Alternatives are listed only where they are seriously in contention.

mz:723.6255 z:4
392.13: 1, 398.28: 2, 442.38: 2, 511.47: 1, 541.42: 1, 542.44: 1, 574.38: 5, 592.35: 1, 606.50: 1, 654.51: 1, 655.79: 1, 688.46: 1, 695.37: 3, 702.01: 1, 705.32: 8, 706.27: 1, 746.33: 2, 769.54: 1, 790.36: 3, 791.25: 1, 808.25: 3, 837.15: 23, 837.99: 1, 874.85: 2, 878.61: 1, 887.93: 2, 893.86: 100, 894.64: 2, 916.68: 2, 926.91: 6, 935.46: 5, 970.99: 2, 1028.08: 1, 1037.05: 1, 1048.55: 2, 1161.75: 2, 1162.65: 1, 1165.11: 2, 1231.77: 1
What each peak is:
  790.36 y13^2
  746.33 y19^3
  808.25 y21^3 +DA
  837.15 y22^3 +S
  874.85 y23^3 +I
  893.86 y24^3 +G
  926.91 y25^3 +V
  705.32 b14^2
Top hit: IVGISDAYGALHDPNGLDIDYLLDR[+10.0083]R[+10.0083] [0.99]
Modified residues: a heavy SILAC label on R25 and a heavy SILAC label on R26
Chemical formula: C115[13C]12H199N27[15N]8O41
Mass error: +0.0 ppm
Share of listed intensity explained: 74%
Bonds covered: 8 of 25
Source protein: NAD-specific glutamate dehydrogenase (gluD, Q99VD0)
Position in protein: 237-262
Organism: Staphylococcus aureus
Observed mass: 2890.473 Da

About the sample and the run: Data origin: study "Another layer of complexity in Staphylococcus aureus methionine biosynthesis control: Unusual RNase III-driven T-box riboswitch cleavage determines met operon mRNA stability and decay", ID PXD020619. Organism: Staphylococcus aureus subsp. aureus str. Newman. Sample conditions: strain: Newman; material: cells; medium: chemically defined medium without methionine; treatment: methionine addition after methionine deprivation; dose: 10 mM methionine. The digestion used trypsin. Low-resolution MS/MS; allow 0.5 m/z on fragment masses.